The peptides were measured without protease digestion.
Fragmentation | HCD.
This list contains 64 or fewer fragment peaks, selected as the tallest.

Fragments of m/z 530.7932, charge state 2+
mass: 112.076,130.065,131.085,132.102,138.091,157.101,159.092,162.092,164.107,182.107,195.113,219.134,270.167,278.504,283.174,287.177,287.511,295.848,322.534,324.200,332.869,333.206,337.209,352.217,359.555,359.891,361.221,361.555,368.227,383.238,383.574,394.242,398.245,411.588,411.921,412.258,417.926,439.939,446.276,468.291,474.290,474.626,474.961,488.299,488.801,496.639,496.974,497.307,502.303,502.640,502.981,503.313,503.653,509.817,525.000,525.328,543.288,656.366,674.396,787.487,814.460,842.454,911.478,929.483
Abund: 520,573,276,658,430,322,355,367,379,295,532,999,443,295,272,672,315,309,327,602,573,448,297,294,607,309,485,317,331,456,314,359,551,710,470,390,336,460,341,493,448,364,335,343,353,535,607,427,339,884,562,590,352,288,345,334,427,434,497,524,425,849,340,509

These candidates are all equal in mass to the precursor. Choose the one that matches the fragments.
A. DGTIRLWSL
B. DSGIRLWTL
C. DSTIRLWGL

DGTIRLWSL, labeled A.

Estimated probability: 0.99
Fragment matches: 219.134: y2, 842.454: b7, 132.102: y1, 787.487: y6, 929.483: b8, 674.396: y5, 656.366: b6, 543.288: b5, 814.460: a7, 394.242: y6(2+), 159.092: W immonium, 911.478: b8-H2O